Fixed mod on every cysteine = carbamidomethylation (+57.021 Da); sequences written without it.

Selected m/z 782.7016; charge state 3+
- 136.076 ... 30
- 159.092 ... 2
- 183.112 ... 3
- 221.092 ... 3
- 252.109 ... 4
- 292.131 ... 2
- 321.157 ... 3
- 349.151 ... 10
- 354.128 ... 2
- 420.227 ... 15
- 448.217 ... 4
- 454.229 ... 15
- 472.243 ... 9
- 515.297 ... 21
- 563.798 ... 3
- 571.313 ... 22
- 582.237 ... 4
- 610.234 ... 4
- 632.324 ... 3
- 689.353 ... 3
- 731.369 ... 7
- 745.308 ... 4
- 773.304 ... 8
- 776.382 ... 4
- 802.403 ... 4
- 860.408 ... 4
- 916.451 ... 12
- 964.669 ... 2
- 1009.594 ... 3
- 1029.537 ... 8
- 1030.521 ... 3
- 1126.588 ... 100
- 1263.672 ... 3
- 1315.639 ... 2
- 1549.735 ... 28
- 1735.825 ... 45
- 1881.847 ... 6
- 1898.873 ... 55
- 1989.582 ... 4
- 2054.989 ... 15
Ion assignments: 515.297: y5 | 731.369: y7 | 802.403: y8 | 916.451: y9 | 1029.537: y10 | 1126.588: y11 | 563.798: y11²⁺ | 632.324: y12²⁺ | 689.353: y13²⁺ | 1549.735: y15 | 1735.825: y16 | 1898.873: y17 | 2054.989: y19 | 292.131: b3 | 349.151: b4 | 448.217: b5 | 1881.847: y17-NH3 | 321.157: a4 | 420.227: a5 | 221.092: internal GY | 252.109: internal NH | 136.076: imm Y | 159.092: imm W
Putative IDs:
  AGYGVYWGDNHPLNASEPVSGR (0.99)
Modifications: none
Precursor error: +0.2 ppm
Share of listed intensity explained: 80%
Backbone bonds with an ion: 13 of 21
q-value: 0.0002
Protein's organism: Trichoplusia ni
Measured neutral mass: 2345.083 Da

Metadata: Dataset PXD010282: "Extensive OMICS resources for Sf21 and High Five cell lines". Organisms in this study: Spodoptera frugiperda and Trichoplusia ni. Sample details: strain: High Five; material: cells; extract: tryptic peptides, high pH reversed-phase prefractionated; method: MaxQuant Andromeda peak list, HCD FTMS. Proteins were cut into peptides with trypsin. Fragment m/z values are singly charged equivalents where a charge could be assigned, and as recorded otherwise.